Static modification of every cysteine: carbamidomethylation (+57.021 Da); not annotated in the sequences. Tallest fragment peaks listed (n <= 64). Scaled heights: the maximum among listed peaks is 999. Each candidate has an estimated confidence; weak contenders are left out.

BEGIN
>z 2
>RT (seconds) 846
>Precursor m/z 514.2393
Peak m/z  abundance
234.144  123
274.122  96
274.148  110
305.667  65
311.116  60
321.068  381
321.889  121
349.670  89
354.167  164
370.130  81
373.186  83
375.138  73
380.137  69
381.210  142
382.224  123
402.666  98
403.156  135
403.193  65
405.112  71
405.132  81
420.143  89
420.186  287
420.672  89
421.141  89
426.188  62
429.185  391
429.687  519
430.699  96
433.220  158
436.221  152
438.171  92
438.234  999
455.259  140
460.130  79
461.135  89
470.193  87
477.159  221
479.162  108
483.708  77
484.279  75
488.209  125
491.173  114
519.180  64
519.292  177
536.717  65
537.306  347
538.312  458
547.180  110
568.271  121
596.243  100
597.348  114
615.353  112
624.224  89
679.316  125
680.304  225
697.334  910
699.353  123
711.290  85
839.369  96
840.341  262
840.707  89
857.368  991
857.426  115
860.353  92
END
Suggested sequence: AVCCVGFSK [0.99]
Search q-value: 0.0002; Residues whose order the peaks leave open: A1-V2, S8-K9
Marked peaks: 438.234: y4, 857.368: y7, 697.334: y6, 429.185: y7^2, 321.068: int CC, 537.306: y5, 840.341: y7-17, 680.304: y6-17, 477.159: int CCVG, 519.292: y5-18, 381.210: y3, 679.316: y6-18, 234.144: y2, 491.173: b4, 420.672: y7-17^2

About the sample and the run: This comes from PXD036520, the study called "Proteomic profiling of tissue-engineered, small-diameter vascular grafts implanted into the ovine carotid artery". The sample under study is from Ovis aries. The peptides result from digestion with trypsin. The measurements were made on timsTOF Pro.